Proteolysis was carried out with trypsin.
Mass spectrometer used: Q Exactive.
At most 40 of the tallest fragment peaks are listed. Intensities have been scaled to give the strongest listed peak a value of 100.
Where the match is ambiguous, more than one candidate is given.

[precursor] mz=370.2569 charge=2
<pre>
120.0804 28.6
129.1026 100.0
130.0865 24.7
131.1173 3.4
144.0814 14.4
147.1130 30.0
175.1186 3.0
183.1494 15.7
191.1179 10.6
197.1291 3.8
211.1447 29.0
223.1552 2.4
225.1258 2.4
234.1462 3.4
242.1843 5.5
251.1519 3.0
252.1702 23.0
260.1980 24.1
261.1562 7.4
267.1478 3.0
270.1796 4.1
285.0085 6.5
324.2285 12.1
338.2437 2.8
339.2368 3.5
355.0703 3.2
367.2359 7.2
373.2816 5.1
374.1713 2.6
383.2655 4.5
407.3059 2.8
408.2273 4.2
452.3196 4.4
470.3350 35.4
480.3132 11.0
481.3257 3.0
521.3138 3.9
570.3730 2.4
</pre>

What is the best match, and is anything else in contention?
VLGPLLK
ID confidence: highly likely, 90%

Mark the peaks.
129.1026 y(1)-H2O | 470.3350 y(4) | 147.1130 y(1) | 130.0865 y(1)-NH3 | 260.1980 y(2) | 252.1702 b(3)-H2O | 324.2285 int. PLL | 480.3132 b(5) | 367.2359 b(4) | 242.1843 a(3) | 373.2816 y(3) | 270.1796 b(3) | 339.2368 a(4)

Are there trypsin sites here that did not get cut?
There are none.